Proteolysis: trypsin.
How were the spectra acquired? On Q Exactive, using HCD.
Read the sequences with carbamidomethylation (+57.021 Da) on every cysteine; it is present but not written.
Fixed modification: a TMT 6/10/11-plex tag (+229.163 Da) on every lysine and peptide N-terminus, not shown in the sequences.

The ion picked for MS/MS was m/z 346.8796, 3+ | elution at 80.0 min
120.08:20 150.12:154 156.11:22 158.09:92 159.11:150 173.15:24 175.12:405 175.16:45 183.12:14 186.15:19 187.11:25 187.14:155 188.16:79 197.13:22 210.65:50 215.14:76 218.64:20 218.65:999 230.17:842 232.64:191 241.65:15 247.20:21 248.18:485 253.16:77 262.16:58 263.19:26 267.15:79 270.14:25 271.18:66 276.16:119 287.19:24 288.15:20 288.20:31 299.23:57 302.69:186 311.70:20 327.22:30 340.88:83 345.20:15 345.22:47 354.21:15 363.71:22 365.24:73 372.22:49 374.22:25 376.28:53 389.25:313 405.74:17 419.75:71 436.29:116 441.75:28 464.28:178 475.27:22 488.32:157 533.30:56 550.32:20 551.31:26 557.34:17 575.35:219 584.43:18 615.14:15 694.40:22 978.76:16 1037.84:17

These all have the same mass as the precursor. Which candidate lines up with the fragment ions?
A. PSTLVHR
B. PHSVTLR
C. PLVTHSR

Choice B, PHSVTLR.

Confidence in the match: 0.99
Peak labels: 158.09 = y1-NH3, 175.12 = y1, 230.17 = intact tag, 232.64 = b2²⁺, 267.15 = b3-H2O²⁺, 270.14 = int SVT-H2O, 271.18 = y2-NH3, 276.16 = b3²⁺, 288.15 = int SVT, 288.20 = y2, 299.23 = a1, 327.22 = b1, 340.88 = precursor-H2O³⁺, 372.22 = y3-NH3, 389.25 = y3, 436.29 = a2, 464.28 = b2, 488.32 = y4, 533.30 = b3-H2O, 551.31 = b3, 557.34 = y5-H2O, 575.35 = y5, 694.40 = y6-H2O